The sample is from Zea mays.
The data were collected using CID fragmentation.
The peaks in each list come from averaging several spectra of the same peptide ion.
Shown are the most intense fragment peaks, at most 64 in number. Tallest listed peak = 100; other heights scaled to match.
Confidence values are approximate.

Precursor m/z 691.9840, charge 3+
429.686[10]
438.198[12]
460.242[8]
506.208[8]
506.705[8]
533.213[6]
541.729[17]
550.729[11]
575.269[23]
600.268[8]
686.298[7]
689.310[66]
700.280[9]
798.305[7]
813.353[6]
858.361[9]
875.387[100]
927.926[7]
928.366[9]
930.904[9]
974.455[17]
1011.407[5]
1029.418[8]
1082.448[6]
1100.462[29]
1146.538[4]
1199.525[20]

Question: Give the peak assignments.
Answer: 460.24 y4 | 575.27 y5 +D | 689.31 y6 +N | 875.39 y7 +W | 438.20 y7^2 | 974.46 y8 +V | 1146.54 y10 +TA | 930.90 y16^2 | 813.35 b7 | 928.37 b8 +D | 1029.42 b9 +T | 1100.46 b10 +A | 550.73 b10^2 | 1199.53 b11 +V | 600.27 b11^2 | 858.36 y7-17 | 429.69 y7-17^2 | 1011.41 b9-18 | 506.21 b9-18^2 | 506.71 b9-17^2 | 1082.45 b10-18 | 541.73 b10-18^2 | 686.30 p-17^3

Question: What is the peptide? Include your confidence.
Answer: NVNYHNADTAVWNDDAVR, probability 0.99

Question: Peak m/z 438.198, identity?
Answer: m/z 438.198 is due to y7^2, that is, the last 7 residues (WNDDAVR), charge 2+.

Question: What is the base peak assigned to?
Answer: At m/z 875.387 the ion is y7, which denotes the last 7 residues (WNDDAVR), charge 1+.

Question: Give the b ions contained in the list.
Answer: b7, b8, b9, b10 and b11.

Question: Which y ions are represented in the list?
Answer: y4, y5, y6, y7, y8, y10 and y16.